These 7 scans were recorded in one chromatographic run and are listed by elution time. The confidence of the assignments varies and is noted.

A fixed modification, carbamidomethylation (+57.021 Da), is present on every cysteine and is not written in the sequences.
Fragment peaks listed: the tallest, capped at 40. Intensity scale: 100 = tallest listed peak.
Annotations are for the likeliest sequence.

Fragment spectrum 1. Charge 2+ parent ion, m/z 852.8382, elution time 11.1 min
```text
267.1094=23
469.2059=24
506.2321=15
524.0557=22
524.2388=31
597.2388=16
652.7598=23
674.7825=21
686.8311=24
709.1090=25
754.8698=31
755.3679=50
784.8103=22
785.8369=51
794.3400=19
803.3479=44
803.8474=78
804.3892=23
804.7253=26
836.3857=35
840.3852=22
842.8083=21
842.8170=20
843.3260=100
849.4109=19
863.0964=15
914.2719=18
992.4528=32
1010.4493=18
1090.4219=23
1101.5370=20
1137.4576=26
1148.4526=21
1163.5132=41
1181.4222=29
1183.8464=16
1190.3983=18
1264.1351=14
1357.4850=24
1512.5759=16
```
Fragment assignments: 597.2388 (y5), 1181.4222 (y10), 267.1094 (b2), 840.3852 (b8), 506.2321 (b5-H2O), 1010.4493 (b10-H3PO4), 1090.4219 (b10-H2O), 803.8474 (p-H3PO4^2)
Best candidate: HEVSASTQST[Phospho]PAS[Phospho]SR
Assignment confidence: 30%
Other contenders: HEVSASTQST[Phospho]PASS[Phospho]R (25%); HEVSASTQS[Phospho]TPAS[Phospho]SR (15%); HEVSASTQS[Phospho]TPASS[Phospho]R (10%); other (20%)
Positional isomers that this scan does not fully resolve.

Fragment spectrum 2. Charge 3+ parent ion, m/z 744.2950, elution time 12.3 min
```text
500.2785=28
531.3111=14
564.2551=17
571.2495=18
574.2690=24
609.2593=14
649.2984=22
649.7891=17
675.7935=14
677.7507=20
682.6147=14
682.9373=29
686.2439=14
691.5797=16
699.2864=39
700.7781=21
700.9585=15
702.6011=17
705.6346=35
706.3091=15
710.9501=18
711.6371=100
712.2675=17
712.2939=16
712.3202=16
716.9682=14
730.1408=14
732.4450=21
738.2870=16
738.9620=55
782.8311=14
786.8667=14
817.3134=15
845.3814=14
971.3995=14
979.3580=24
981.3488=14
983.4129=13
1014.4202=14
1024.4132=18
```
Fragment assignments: 500.2785 (y4), 675.7935 (y11^2), 979.3580 (b17^2), 571.2495 (b6-H3PO4), 817.3134 (b15-H3PO4^2), 711.6371 (p-H3PO4^3), 738.2870 (p-H2O^3)
Best candidate: GQSQTS[Phospho]PDHRSDTSS[Phospho]PEVR
Assignment confidence: 25%
Other contenders: GQSQTS[Phospho]PDHRSDTS[Phospho]SPEVR (5%); GQSQTS[Phospho]PDHRS[Phospho]DTSSPEVR (5%); GQS[Phospho]QTSPDHRSDTSS[Phospho]PEVR (5%); other (60%)
Positional isomers that this scan does not fully resolve.

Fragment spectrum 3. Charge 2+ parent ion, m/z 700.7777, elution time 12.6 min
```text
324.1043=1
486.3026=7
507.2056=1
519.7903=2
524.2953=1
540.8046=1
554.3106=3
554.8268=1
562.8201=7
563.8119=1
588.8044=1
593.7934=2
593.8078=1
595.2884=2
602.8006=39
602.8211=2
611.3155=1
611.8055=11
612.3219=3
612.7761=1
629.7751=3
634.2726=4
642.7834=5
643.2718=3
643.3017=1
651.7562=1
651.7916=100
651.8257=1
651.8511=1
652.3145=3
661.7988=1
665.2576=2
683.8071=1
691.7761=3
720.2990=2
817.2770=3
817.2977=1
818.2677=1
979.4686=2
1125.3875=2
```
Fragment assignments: no ion series assigned
Best candidate: unassigned

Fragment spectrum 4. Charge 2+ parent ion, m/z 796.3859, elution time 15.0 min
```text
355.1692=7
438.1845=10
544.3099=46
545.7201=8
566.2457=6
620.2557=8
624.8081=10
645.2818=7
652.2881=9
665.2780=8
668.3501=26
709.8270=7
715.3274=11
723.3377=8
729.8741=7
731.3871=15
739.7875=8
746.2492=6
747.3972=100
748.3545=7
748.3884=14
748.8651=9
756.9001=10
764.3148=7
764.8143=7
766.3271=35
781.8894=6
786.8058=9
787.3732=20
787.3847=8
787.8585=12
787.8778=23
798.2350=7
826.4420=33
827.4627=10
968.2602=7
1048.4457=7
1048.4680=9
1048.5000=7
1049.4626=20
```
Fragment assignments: no ion series assigned
Best candidate: no confident match

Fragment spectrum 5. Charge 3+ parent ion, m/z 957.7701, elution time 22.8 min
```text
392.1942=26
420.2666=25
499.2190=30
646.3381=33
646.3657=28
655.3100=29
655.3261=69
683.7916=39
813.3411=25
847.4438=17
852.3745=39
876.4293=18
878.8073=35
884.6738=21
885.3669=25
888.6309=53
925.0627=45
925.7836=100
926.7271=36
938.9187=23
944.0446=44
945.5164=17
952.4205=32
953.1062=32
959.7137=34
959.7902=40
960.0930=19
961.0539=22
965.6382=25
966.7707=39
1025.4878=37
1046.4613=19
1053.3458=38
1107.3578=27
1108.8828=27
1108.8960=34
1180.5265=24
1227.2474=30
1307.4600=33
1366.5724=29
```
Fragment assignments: no ion series assigned
Best candidate: not identified

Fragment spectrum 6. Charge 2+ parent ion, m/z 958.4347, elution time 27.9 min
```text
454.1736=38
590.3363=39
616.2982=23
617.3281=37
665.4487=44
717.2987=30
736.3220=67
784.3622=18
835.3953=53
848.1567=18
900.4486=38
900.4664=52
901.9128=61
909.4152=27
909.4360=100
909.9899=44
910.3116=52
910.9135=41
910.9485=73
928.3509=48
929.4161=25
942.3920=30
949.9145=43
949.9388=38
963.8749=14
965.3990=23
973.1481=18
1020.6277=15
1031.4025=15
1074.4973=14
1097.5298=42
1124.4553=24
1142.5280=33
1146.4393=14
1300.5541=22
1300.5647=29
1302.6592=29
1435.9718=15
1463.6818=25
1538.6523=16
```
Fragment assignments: no ion series assigned
Best candidate: not identified

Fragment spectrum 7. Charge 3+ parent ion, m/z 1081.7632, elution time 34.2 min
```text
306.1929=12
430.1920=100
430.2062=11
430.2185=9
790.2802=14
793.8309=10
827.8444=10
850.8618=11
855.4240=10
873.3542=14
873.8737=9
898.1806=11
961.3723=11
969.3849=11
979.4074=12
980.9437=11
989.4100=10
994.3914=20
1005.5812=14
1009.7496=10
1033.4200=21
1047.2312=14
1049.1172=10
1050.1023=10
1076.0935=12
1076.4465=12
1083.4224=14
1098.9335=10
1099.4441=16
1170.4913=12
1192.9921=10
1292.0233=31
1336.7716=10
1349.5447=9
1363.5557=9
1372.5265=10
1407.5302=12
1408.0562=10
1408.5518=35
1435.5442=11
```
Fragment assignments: no ion series assigned
Best candidate: not identified

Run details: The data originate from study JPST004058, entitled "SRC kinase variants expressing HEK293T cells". Sample: Homo sapiens. Sample conditions: strain: HEK293T; material: cell lysate; extract: TiO2 phosphopeptide enrichment. Enzyme: trypsin.